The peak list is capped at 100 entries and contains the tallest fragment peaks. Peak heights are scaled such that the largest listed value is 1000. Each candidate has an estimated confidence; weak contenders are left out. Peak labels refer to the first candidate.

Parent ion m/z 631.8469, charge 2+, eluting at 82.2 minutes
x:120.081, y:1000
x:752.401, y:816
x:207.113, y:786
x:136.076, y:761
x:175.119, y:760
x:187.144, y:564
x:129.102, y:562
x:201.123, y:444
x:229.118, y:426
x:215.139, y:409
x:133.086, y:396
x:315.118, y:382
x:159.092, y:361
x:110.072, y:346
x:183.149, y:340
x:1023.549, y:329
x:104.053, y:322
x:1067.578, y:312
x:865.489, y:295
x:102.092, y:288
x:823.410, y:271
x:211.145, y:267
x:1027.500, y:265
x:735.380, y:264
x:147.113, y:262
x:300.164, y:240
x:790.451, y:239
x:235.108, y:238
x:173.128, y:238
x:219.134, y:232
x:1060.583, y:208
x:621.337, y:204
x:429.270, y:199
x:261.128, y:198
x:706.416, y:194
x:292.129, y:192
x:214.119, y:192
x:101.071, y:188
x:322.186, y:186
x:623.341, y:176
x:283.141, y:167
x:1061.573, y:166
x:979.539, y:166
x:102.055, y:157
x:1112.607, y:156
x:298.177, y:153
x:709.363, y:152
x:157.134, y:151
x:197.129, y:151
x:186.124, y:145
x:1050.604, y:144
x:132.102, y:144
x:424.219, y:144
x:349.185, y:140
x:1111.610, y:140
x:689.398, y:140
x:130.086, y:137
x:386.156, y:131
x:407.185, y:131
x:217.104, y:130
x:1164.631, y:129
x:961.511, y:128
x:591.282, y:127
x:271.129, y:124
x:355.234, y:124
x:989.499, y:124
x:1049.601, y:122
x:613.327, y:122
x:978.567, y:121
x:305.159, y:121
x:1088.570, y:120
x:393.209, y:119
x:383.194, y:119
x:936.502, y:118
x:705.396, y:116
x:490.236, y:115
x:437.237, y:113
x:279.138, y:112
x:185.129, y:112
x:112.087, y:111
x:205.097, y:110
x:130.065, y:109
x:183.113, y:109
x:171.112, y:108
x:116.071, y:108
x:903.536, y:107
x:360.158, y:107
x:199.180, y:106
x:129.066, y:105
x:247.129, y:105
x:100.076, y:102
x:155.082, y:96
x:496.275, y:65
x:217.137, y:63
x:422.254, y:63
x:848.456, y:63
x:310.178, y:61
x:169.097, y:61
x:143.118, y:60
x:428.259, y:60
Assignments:
mz,ion
147.113,y1 +K
689.398,y7
790.451,y8 +T
903.536,y9 +L
229.118,b2 +ID
360.158,b3 +M
129.102,y1-H2O
130.086,y1-NH3
201.123,a2
623.341,parent-NH3(2+)
104.053,imm M
Leading candidate: IDMLTGVMAALK
Probability correct: 0.90
Calculated mass: 1261.6774 Da
Error: +1.4 ppm
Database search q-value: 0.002
Residues the ladder does not order: I1-D2, G6-L11

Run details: Organism of origin: Drosophila melanogaster. The enzyme used for digestion was trypsin. Spectra were recorded on Q Exactive using HCD fragmentation.